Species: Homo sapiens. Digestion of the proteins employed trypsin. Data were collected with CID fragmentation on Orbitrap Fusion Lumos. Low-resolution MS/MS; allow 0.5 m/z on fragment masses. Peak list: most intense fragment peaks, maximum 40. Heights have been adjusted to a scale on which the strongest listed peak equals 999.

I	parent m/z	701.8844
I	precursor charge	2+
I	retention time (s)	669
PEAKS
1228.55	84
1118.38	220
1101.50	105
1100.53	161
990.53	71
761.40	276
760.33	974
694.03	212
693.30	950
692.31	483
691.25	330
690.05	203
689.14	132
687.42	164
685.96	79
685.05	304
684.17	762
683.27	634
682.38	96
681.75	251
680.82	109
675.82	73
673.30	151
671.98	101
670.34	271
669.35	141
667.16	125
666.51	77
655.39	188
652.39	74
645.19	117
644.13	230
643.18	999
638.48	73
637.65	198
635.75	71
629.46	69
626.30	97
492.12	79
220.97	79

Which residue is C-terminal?
R = arginine.

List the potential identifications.
KRENDSASVIQR - 0.90

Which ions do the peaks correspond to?
626.30 (b5-NH3); 637.65 (y11++); 643.18 (b5); 644.13 (b5 isotope); 655.39 (y6-H2O); 673.30 (y6); 760.33 (y7); 761.40 (y7 isotope); 1100.53 (b10); 1101.50 (b10 isotope); 1118.38 (y10); 1228.55 (b11)

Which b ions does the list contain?
b5, b10 and b11.

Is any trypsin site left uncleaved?
Count: 2. Location: after K1 and R2.

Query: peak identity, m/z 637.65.
The signal at m/z 637.65 is annotated y11++: the last 11 residues (RENDSASVIQR), charge 2+.